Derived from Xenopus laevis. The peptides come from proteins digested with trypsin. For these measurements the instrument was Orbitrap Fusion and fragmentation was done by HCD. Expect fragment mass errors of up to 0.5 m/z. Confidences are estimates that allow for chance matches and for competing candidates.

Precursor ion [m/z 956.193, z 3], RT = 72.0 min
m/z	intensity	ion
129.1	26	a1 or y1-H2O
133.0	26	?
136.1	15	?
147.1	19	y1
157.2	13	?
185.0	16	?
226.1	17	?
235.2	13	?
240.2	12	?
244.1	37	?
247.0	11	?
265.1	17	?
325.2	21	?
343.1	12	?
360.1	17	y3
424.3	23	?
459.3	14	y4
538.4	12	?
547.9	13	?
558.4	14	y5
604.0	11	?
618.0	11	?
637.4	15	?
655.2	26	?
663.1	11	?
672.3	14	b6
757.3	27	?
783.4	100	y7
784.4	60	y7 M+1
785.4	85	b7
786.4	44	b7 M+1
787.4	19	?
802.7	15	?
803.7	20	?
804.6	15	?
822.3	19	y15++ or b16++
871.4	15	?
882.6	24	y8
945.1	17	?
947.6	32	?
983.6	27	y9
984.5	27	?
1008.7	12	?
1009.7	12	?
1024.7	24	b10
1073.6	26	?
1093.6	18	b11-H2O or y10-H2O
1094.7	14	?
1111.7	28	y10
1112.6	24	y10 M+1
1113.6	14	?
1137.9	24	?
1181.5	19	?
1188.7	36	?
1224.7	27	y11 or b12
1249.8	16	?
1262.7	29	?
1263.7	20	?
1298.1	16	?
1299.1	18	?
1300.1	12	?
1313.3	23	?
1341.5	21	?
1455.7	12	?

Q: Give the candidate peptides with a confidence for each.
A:
* RQTASQIPAASLTESTLQTVPQVVNVK (confidence 99%)